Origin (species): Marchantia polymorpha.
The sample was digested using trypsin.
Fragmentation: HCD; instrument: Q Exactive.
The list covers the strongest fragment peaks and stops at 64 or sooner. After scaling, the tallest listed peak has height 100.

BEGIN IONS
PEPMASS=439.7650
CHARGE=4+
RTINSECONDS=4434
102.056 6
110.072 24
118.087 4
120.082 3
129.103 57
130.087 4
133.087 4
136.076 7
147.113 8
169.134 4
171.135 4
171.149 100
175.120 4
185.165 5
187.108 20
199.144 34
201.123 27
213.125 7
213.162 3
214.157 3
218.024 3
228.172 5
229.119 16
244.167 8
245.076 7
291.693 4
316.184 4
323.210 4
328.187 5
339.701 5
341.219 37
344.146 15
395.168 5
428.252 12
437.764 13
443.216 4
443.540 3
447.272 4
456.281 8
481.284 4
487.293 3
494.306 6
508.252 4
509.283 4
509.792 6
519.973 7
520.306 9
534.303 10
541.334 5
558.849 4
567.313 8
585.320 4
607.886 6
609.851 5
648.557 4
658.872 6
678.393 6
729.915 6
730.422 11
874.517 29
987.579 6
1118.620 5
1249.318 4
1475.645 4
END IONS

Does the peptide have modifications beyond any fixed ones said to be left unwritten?
No, nothing to report.

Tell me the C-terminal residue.
K, lysine.

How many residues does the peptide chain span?
A total of 16 residues.

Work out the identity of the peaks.
147.11 is y1 | 244.17 is y2 | 341.22 is y3 | 428.25 is y4 | 541.33 is y5 | 678.39 is y6 | 339.70 is y6++ | 874.52 is y8 | 437.76 is y8++ | 494.31 is y9++ | 607.89 is y11++ | 729.92 is y13++ | 519.97 is y14+++ | 199.14 is b2 | 129.10 is y1-H2O | 130.09 is y1-NH3 | 323.21 is y3-H2O | 481.28 is b9-H2O++ | 171.15 is a2 | 201.12 is internal LS | 228.17 is internal VK | 229.12 is internal VE | 245.08 is internal ED | 328.19 is internal VVE | 344.15 is internal VED | 443.22 is internal VVED | 447.27 is internal IPVH | 456.28 is internal DVKI | 534.30 is internal PVHLS | 102.06 is E immonium | 110.07 is H immonium | 520.31 is y14+++ isotope

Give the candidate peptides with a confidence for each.
1. VVVEDVKIPVHLSPPK, 0.99